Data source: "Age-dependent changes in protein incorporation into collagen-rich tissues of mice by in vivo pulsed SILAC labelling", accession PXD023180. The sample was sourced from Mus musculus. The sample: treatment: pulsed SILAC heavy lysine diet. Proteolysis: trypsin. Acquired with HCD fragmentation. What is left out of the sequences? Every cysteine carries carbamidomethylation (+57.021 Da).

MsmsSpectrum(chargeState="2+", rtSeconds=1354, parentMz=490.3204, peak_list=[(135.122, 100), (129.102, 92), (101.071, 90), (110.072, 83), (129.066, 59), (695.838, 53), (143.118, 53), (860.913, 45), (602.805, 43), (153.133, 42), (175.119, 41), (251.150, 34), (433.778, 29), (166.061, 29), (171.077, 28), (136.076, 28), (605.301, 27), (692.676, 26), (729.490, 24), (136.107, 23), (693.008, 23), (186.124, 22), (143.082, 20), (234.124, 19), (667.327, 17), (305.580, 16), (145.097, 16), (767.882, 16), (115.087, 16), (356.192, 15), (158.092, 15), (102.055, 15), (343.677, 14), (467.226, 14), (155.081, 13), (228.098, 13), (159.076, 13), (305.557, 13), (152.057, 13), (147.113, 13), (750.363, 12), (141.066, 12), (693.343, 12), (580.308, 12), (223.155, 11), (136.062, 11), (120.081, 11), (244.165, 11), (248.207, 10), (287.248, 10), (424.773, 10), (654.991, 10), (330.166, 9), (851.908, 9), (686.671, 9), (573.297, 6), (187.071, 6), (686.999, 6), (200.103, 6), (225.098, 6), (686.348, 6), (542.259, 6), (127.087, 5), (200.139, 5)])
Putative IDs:
* IHSEILK[Label:13C(6)]K[Label:13C(6)]	99%
Molecular formula: C32[13C]12H78N12O12; Matched intensity: 28%; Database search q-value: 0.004; Precursor neutral mass: 978.626 Da
What each peak is: 153.133 = y1, 287.248 = y2, 729.490 = y6, 433.778 = y7++, 251.150 = b2, 467.226 = b4, 580.308 = b5, 135.122 = y1-H2O, 136.107 = y1-NH3, 424.773 = y7-H2O++, 223.155 = a2, 102.055 = imm. E, 110.072 = imm. H